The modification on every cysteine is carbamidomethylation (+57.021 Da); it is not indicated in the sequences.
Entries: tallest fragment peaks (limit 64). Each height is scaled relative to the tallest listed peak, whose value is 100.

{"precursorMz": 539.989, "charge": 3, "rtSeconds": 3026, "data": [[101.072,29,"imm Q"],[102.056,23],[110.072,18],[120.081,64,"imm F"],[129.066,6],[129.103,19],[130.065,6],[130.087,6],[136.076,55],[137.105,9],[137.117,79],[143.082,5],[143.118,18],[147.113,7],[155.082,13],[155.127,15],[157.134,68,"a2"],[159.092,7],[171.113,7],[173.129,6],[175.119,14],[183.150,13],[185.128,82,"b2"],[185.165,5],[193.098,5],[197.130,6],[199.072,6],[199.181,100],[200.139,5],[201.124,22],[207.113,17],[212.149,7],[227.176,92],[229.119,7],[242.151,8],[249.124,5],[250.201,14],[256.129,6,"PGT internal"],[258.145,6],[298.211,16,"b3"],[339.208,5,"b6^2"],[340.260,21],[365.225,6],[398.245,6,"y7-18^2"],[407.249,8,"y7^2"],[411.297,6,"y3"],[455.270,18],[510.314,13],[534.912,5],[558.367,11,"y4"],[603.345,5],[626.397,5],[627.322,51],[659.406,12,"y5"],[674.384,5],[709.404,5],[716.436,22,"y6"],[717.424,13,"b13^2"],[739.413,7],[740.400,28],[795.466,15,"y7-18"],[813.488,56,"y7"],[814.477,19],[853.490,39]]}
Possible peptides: {"ALLK(+8)DQQPGTFLLR(+10)": "99%"}
Elemental formula: C61[13C]12H122N14[15N]6O20 | Monoisotopic mass: 1616.9369 Da | Backbone bonds with an ion: 9 of 13 | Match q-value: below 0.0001 | Protein match: Signal transducer and activator of transcription 1-alpha/beta (STAT1, P42224) | Position in protein: 589-602 | Measured neutral mass: 1616.945 Da

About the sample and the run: Experimental condition: organism: Homo sapiens; hepatitis C virus; strain: Huh7.5; material: cell lysate streptavidin pull-down; extract: biotinylated proteins, streptavidin enrichment, in-gel trypsin digest. Proteolysis: trypsin. Fragmentation was carried out by HCD, with Q Exactive as the instrument.